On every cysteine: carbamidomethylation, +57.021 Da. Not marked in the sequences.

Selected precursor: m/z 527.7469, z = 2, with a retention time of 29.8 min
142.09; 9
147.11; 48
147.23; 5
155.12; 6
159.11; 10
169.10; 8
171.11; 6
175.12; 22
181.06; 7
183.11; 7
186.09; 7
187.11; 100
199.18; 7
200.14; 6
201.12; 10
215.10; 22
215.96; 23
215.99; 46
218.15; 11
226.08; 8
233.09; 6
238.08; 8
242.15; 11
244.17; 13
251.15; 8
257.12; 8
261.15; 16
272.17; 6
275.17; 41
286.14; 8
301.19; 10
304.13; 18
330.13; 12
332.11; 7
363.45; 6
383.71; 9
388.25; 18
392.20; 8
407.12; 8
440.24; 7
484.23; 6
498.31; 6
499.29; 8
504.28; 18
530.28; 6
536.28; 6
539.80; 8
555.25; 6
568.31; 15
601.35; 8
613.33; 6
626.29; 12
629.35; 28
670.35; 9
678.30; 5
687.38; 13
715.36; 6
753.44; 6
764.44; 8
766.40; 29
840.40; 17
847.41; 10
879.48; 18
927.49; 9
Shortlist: {"DVDVAYMNK": "99%"}
Modifications: none
Explained intensity: 29%
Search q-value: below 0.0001
Protein: Keratin, type II cytoskeletal 7 (KRT7, Q29S21)
Residues: 201-209
Stretches of unproven order: D1-V2
Ion assignments:
mz,ion
147.11,y1
187.11,a2
215.10,b2
261.15,y2
286.14,internal DVA
330.13,b3
392.20,y3
555.25,y4
626.29,y5
840.40,y7

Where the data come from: The material is from Bos taurus. The protein sample was treated with trypsin for digestion. The peptide ions were fragmented by HCD; the mass spectrometer was Q Exactive HF.